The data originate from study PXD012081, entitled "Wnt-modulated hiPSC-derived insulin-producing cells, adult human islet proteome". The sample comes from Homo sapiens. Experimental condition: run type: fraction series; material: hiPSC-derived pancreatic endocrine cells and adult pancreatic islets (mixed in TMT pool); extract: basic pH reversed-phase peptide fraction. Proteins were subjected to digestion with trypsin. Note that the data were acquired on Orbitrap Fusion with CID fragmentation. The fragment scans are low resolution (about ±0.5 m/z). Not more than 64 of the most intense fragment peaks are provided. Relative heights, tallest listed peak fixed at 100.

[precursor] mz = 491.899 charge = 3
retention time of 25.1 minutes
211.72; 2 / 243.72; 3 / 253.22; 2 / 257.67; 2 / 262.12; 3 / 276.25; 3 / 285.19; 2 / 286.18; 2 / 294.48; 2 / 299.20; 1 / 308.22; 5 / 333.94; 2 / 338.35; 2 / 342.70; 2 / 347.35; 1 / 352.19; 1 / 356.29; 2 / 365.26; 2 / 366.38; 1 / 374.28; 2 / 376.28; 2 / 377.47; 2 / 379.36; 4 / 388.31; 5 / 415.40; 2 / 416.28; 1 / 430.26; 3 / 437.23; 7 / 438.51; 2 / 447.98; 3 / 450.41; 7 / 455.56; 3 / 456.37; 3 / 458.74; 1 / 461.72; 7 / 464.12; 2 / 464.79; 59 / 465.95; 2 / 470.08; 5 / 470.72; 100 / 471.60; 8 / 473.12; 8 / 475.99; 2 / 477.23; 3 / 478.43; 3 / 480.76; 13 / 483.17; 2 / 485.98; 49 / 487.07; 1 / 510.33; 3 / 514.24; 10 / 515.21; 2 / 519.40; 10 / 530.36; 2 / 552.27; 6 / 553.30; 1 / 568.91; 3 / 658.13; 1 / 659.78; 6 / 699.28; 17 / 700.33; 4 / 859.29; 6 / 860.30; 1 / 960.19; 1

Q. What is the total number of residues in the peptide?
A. It has 9 residues.

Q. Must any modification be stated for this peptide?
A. Yep: a TMT 6/10/11-plex tag on the N-terminus, oxidation on M1 and carbamidomethylation on C4.

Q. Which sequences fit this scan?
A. (tmt)-M(ox)HTC(cam)FDVYR
Probability: 0.99
Runners-up: none

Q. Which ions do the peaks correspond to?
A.
- y3, 437.23
- y4, 552.27
- y5, 699.28
- y6, 859.29
- y6++, 430.26
- y7++, 480.76
- b2, 514.24
- b2++, 257.67
- b3++, 308.22
- b4++, 388.31
- b5++, 461.72
- b6++, 519.40
- b7++, 568.91
- precursor-H2O+++, 485.98
- b2 isotope, 515.21
- y4 isotope, 553.30
- y5 isotope, 700.33
- y6 isotope, 860.30

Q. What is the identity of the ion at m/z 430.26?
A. m/z: 430.26 | Ion: y6++ | Description: the last 6 residues (CFDVYR), charge 2+

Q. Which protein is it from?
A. Exostosin-2 (EXT2, Q93063), residues 87 to 95.